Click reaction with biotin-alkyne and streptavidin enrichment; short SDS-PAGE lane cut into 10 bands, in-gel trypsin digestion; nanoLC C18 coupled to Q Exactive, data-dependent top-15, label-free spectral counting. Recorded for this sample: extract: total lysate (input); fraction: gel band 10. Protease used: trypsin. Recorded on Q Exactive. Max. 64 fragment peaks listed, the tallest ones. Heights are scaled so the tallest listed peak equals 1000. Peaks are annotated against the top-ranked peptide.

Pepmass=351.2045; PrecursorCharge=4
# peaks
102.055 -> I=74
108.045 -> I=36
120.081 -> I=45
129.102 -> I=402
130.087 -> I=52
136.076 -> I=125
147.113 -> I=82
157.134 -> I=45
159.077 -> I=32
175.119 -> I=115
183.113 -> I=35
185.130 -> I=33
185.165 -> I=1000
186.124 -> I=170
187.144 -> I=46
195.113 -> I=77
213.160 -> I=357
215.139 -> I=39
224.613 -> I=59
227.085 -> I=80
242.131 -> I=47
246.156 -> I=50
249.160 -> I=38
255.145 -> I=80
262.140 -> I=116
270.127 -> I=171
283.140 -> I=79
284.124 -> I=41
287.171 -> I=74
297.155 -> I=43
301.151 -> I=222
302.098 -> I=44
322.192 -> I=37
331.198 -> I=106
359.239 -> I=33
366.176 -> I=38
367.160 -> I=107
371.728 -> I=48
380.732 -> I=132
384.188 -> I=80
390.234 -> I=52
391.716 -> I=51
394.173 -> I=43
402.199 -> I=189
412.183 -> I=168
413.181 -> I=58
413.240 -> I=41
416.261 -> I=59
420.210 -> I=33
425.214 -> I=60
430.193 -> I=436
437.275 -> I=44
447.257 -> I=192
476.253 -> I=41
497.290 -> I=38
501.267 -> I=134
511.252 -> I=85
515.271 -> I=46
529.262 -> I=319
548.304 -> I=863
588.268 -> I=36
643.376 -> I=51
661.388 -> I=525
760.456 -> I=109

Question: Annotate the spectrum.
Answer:
y(1) 147.113
y(2) 262.140
y(3) 390.234
y(4) 447.257
y(5) 548.304
y(6) 661.388
y(6)^2 331.198
y(7) 760.456
y(7)^2 380.732
y(8)^2 437.275
b(2) 186.124
b(3) 301.151
b(4) 430.193
b(5) 529.262
y(1)-H2O 129.102
y(1)-NH3 130.087
y(6)-H2O 643.376
y(6)-H2O^2 322.192
y(7)-H2O^2 371.728
b(3)-H2O 283.140
b(3)-NH3 284.124
b(4)-H2O 412.183
b(5)-H2O 511.252
a(4) 402.199
a(5) 501.267
int TG 159.077
int VI-CO 185.165
int IT-CO 187.144
int VI 213.160
int IT 215.139
int TGK 287.171
int GDE 302.098
immonium E 102.055

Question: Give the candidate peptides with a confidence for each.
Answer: KGDEVIVITGKDK
Est. probability: 99%
Lower-ranked matches: -